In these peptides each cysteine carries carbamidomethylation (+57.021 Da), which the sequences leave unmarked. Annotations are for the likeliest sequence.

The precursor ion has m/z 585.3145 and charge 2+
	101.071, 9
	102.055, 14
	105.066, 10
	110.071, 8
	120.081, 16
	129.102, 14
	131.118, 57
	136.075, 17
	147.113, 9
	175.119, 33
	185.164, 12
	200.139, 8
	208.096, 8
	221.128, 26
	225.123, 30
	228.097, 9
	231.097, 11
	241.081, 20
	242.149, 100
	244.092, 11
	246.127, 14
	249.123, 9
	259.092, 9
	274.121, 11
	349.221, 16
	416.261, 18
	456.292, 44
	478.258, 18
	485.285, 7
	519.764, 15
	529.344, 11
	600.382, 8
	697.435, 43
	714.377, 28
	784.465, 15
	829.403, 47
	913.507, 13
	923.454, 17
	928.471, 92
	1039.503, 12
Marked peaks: y1+ +R 175.119, y4+ +PAI 456.292, y6+ +EE 714.377, y7+ +D 829.403, y8+ +V 928.471, b2+ +LQ 242.149, y9-NH3+ 1039.503, y9-H2O++ 519.764, b2-NH3+ 225.123, int EE-CO 231.097, int EE-H2O 241.081, int EE 259.092, imm Q 101.071, imm E 102.055
Call: LQVDEEPAIR
Estimated probability: 0.99
Competing matches: none
Modifications: none; Precursor mass error: +4.8 ppm; Cleavages seen: 5 of 9; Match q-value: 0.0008; Precursor neutral mass: 1168.614 Da; Residues whose order the peaks leave open: L1-Q2, P7-I9

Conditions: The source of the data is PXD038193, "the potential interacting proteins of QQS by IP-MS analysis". Sample: Arabidopsis thaliana. Conditions of this sample: material: anthers; time: flower stage 12-15; genotype: QQS overexpression (35S:QQS-GFP); extract: anti-GFP immunoprecipitation. Digested with trypsin. Acquisition details: instrument LTQ, fragmentation HCD.